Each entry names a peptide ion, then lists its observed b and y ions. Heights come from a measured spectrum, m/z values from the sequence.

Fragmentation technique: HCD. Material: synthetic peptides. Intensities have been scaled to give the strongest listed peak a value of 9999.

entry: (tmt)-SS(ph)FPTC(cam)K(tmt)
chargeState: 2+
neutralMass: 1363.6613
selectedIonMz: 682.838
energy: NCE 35
mz: [317.202, 367.707, 376.276, 484.201, 536.306, 631.269, 637.354, 734.407, 881.475]
I: [4899, 400, 3300, 1800, 2300, 400, 1700, 9999, 4099]
ion: ["b(1)", "y(4)++", "y(1)", "b(2)", "y(2)", "b(3)", "y(3)", "y(4)", "y(5)"]

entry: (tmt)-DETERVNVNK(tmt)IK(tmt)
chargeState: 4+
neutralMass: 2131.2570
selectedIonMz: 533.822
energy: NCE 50
mz: [345.197, 376.276, 423.812, 430.719, 474.240, 480.834, 489.360, 530.368, 537.275, 575.287, 587.390, 596.696, 636.924, 643.831, 704.330, 959.500, 960.661, 1286.654]
I: [9101, 9999, 400, 1999, 7797, 2700, 5400, 1300, 1200, 6000, 1800, 800, 600, 1300, 4299, 400, 600, 700]
ion: ["b(1)", "y(1)", "y(3)++", "b(5)++", "b(2)", "y(4)++", "y(2)", "y(5)++", "b(7)++", "b(3)", "y(6)++", "y(11)+++", "y(7)++", "b(9)++", "b(4)", "b(6)", "y(4)", "b(9)"]

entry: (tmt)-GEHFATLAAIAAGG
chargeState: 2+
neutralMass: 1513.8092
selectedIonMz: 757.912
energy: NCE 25
mz: [204.098, 275.135, 388.219, 493.269, 528.787, 564.306, 620.848, 656.367, 691.885, 720.396, 771.399, 872.446, 985.530, 1056.568, 1127.605, 1240.689]
I: [100, 200, 200, 700, 3601, 9999, 3701, 3999, 900, 300, 100, 100, 200, 200, 300, 200]
ion: ["y(3)", "y(4)", "y(5)", "b(7)++", "b(8)++", "b(9)++", "b(10)++", "b(11)++", "b(12)++", "b(13)++", "b(5)", "b(6)", "b(7)", "b(8)", "b(9)", "b(10)"]

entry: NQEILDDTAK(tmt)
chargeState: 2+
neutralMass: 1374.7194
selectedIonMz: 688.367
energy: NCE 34
mz: [243.109, 372.151, 376.276, 447.313, 485.235, 548.361, 663.387, 778.414, 891.498, 1004.583, 1133.625]
I: [8197, 8998, 3401, 2700, 1800, 3798, 3999, 7299, 9999, 3000, 2900]
ion: ["b(2)", "b(3)", "y(1)", "y(2)", "b(4)", "y(3)", "y(4)", "y(5)", "y(6)", "y(7)", "y(8)"]

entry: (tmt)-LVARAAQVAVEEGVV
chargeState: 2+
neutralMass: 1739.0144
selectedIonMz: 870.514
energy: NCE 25
mz: [217.155, 343.254, 403.219, 442.323, 519.835, 532.261, 555.353, 604.887, 669.409, 702.367, 733.930, 762.441, 811.975, 939.594, 1038.662, 1109.699, 1208.768, 1337.810, 1523.874]
I: [100, 300, 200, 100, 200, 200, 300, 700, 1500, 100, 2700, 4499, 9999, 200, 300, 200, 500, 200, 100]
ion: ["y(2)", "b(1)", "y(4)", "b(2)", "b(8)++", "y(5)", "b(9)++", "b(10)++", "b(11)++", "y(7)", "b(12)++", "b(13)++", "b(14)++", "b(7)", "b(8)", "b(9)", "b(10)", "b(11)", "b(13)"]

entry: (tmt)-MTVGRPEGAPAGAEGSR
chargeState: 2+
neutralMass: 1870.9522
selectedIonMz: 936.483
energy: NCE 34
mz: [175.119, 319.172, 361.211, 448.215, 462.258, 519.252, 561.327, 576.274, 618.348, 627.813, 656.324, 677.361, 705.858, 712.880, 744.363, 756.382, 774.449, 777.401, 805.912, 815.401, 849.428, 872.422, 1000.545, 1057.566, 1098.517, 1353.715, 1424.752, 1553.794, 1697.848]
I: [3300, 9999, 2099, 400, 1899, 600, 1999, 700, 1000, 500, 600, 500, 900, 800, 2500, 900, 5698, 1700, 1300, 900, 2900, 8900, 5698, 600, 8500, 500, 500, 2700, 1500]
ion: ["y(1)", "y(3)", "b(1)", "y(4)", "b(2)", "y(5)", "b(3)", "y(6)", "b(4)", "y(13)++", "y(14)++", "b(12)++", "y(15)++", "b(13)++", "y(8)", "y(16)++", "b(5)", "b(14)++", "b(15)++", "y(9)", "b(16)++", "y(10)", "b(7)", "b(8)", "y(12)", "b(12)", "b(13)", "b(14)", "b(16)"]

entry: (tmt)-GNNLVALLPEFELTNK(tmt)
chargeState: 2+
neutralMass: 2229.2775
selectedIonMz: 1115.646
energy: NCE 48
mz: [287.192, 376.276, 401.235, 490.319, 515.278, 591.366, 628.362, 704.450, 727.430, 798.467, 911.551, 1024.635, 1206.657]
I: [1700, 1700, 2800, 1100, 9999, 900, 6699, 500, 5000, 3798, 700, 100, 200]
ion: ["b(1)", "y(1)", "b(2)", "y(2)", "b(3)", "y(3)", "b(4)", "y(4)", "b(5)", "b(6)", "b(7)", "b(8)", "y(8)"]

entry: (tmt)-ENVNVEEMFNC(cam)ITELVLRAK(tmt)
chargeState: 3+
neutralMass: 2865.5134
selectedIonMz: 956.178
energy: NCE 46
mz: [359.213, 376.276, 447.313, 464.829, 473.256, 572.324, 579.874, 603.414, 686.367, 716.498, 785.435, 815.566, 914.478, 928.651, 1043.521, 1158.741, 1174.561]
I: [6801, 4099, 3401, 400, 9999, 5200, 400, 500, 9599, 700, 3200, 600, 3100, 800, 2800, 1100, 600]
ion: ["b(1)", "y(1)", "y(2)", "y(6)++", "b(2)", "b(3)", "y(8)++", "y(3)", "b(4)", "y(4)", "b(5)", "y(5)", "b(6)", "y(6)", "b(7)", "y(8)", "b(8)"]

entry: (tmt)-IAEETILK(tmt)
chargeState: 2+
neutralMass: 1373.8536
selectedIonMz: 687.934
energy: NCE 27
mz: [343.254, 376.276, 414.291, 489.360, 543.334, 602.444, 672.377, 703.492, 773.424, 832.534, 886.508, 961.577, 999.592, 1032.614]
I: [9999, 7099, 3798, 5000, 4499, 2099, 4199, 4099, 1999, 2600, 2700, 2099, 2400, 5698]
ion: ["b(1)", "y(1)", "b(2)", "y(2)", "b(3)", "y(3)", "b(4)", "y(4)", "b(5)", "y(5)", "b(6)", "y(6)", "b(7)", "y(7)"]

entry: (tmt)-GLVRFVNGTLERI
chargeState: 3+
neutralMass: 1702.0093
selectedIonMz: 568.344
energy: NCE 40
mz: [132.102, 287.192, 288.203, 328.226, 400.276, 417.246, 499.344, 508.316, 530.330, 536.827, 587.351, 643.893, 688.399, 708.414, 708.920, 802.442, 901.510, 1048.579]
I: [1190, 2024, 3215, 6547, 8212, 1428, 4523, 1071, 4047, 2024, 7978, 6191, 3215, 9999, 9521, 4760, 2500, 1428]
ion: ["y(1)", "b(1)", "y(2)", "b(4)++", "b(2)", "y(3)", "b(3)", "b(7)++", "y(4)", "b(8)++", "b(9)++", "b(10)++", "y(6)", "b(11)++", "y(12)++", "y(7)", "y(8)", "y(9)"]